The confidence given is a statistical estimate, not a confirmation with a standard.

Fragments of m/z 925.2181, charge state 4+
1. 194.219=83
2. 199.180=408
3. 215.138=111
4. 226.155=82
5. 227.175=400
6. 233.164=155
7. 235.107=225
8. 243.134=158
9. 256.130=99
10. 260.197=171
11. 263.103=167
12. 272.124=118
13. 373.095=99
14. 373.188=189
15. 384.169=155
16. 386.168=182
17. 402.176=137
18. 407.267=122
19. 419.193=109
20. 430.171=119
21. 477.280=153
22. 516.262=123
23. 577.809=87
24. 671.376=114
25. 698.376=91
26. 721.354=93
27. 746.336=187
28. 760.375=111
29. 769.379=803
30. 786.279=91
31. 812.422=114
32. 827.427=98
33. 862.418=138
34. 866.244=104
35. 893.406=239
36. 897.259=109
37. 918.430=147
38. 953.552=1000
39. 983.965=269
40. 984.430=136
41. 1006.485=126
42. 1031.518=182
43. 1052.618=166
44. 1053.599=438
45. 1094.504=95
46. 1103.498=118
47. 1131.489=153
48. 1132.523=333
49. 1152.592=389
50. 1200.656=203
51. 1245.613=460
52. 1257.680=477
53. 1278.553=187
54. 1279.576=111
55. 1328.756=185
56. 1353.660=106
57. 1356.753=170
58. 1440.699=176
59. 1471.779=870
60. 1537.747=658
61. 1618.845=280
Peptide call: LLIAERLDEFGVDFIEGGWPSSNPKDEEFFLK
Confidence: near certain, 99%
Close rivals: nothing close
PTMs: none | Protein: Citramalate synthase (leuA-1, Q8KES0) | Position in protein: 27-58
Fragment annotation:
a2: 199.180
internal IE-CO: 215.138
internal PK: 226.155
b2: 227.175
internal DF-CO: 235.107
internal IE: 243.134
y2: 260.197
internal DF: 263.103
internal GVD: 272.124
internal PSSN: 386.168
y3: 407.267
internal FGVD: 419.193
internal EGGW: 430.171
internal PKDEEF: 746.336
y13-H2O^2: 760.375
y13^2: 769.379
y6: 812.422
y14^2: 862.418
y17^2: 983.965
b9: 1053.599
y9: 1152.592
b10: 1200.656
b11: 1257.680
a12: 1328.756
y11: 1353.660
b12: 1356.753
y12: 1440.699
b13: 1471.779
y13: 1537.747
b14: 1618.845

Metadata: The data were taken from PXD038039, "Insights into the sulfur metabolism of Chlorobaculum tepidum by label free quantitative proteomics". Origin (species): Chlorobaculum tepidum TLS. The sample: material: whole cell lysate; time: 40 hours post incubation. Digest: trypsin. Tandem mass spectra were obtained by HCD.